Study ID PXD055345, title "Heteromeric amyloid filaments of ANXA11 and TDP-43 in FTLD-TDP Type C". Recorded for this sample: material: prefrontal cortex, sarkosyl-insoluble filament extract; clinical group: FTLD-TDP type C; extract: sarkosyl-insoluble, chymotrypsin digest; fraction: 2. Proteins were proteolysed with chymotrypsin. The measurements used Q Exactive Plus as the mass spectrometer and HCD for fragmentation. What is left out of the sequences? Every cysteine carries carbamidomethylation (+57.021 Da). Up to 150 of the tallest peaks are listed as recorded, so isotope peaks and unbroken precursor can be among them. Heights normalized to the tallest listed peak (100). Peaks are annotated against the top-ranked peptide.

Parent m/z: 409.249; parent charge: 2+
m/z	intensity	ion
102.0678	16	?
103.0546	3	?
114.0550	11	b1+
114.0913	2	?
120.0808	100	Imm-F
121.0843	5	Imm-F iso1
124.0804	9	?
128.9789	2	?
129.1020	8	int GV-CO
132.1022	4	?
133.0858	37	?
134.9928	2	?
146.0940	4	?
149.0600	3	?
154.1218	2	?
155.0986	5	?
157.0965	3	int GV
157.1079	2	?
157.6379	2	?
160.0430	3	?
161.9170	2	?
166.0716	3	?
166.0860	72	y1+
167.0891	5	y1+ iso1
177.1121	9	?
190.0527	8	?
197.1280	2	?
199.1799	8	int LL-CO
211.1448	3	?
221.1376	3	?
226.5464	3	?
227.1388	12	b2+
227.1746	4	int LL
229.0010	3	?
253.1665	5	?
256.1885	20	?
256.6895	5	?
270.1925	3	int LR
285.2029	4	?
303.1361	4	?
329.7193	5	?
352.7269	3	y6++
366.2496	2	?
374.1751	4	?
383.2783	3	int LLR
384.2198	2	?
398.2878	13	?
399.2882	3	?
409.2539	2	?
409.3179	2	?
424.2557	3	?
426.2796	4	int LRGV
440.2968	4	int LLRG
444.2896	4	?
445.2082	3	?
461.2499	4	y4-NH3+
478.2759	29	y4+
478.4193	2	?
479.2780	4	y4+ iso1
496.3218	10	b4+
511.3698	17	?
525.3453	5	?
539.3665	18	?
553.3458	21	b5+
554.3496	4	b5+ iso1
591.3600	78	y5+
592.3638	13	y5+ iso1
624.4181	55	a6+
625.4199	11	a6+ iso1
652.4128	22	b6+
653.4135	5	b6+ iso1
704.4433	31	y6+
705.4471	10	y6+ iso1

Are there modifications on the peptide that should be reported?
Yes. Mods: acetylation on the N-terminus.

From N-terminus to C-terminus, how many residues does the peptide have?
It contains 7 residues.

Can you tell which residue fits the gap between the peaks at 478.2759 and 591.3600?
The two peaks differ by 113.0841; this matches leucine or isoleucine (L/I), residue mass 113.0841.

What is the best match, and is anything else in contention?
[Acetyl]-ALLRGVF [confident]

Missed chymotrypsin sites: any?
Yes: after L2 and L3 (2 in all).

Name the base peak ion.
The ion at m/z 120.0808 is Imm-F, corresponding to the immonium ion of phenylalanine.

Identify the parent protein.
Collagen alpha-1(VI) chain (COL6A1, P12109), residues 1011 to 1017 (other genes whose proteins hold it: 1).